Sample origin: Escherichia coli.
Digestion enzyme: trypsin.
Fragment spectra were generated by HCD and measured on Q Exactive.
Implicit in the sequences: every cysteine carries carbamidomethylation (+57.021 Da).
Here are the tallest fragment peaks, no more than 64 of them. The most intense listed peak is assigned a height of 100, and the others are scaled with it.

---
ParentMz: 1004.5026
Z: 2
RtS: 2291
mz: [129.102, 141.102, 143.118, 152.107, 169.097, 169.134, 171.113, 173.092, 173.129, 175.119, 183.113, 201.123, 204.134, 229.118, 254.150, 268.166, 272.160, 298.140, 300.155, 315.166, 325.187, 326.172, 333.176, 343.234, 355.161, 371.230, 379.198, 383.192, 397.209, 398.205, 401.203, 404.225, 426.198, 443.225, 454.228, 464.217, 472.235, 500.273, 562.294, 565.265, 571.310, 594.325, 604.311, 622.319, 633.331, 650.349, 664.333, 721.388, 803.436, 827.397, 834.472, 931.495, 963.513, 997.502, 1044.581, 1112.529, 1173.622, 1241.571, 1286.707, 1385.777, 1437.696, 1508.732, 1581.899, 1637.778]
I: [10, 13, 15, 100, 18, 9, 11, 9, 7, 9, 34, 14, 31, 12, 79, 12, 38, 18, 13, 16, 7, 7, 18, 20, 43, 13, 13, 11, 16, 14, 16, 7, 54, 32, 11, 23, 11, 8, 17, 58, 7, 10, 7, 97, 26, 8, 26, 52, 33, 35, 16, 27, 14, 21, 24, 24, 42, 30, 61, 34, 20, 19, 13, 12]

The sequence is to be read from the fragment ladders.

The precursor ion (m/z 1004.5026, charge 2+) has a neutral mass of 2006.991 Da.

Beginning at water plus a proton (19.018), read the y ions from the C-terminus:
y2 204.134: +185.116 = possibly G + K (order not shown)
y3 333.176: +129.042 = E
y4 464.217: +131.041 = M
y5 565.265: +101.048 = T
y6 664.333: +99.068 = V
y7 827.397: +163.064 = Y
y9 997.502: +170.105 = possibly A + V, or G + L/I (order not shown)
y10 1112.529: +115.027 = D
y11 1241.571: +129.042 = E
y(n) 1437.696: +196.125 = possibly P + V (order not shown)
y(n) 1508.732: +71.036 = A
y(n) 1637.778: +129.046 = E
Step from the last y ion to MH+: 370.22 = an unresolved gap

Reading the b ions from the N-terminus, with a proton (1.007) as the start:
b2 201.123: +200.116 = possibly L/I + S, or T + V (order not shown)
b3 272.160: +71.037 = A
b4 371.230: +99.070 = V
b5 500.273: +129.043 = E
b6 571.310: +71.037 = A

These singly charged ions give only part of the sequence: (200.116 Da)AVEA(196.125 Da)ED(170.105 Da)YVTME(185.116 Da).

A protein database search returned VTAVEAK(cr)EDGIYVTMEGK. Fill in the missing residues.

200.116 = VT (calculated 200.116)
196.125 = K(cr) (calculated 196.121)
170.105 = GI (calculated 170.106)
185.116 = GK (calculated 185.116)
The peptide's calculated mass is 2006.987 Da.

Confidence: confident
Fragment matches:
  204.134 y2 +GK
  333.176 y3 +E
  464.217 y4 +M
  565.265 y5 +T
  664.333 y6 +V
  827.397 y7 +Y
  997.502 y9 +GI
  1112.529 y10 +D
  1241.571 y11 +E
  1437.696 y12 +K(cr)
  1508.732 y13 +A
  1637.778 y14 +E
  201.123 b2 +VT
  272.160 b3 +A
  371.230 b4 +V
  500.273 b5 +E
  571.310 b6 +A
  129.102 y1-H2O
  315.166 y3-H2O
  183.113 b2-H2O
  254.150 b3-H2O
  173.129 a2
  343.234 a4
  300.155 AVE internal
  379.198 EAK(cr)-H2O internal
  397.209 EAK(cr) internal
  401.203 TAVE internal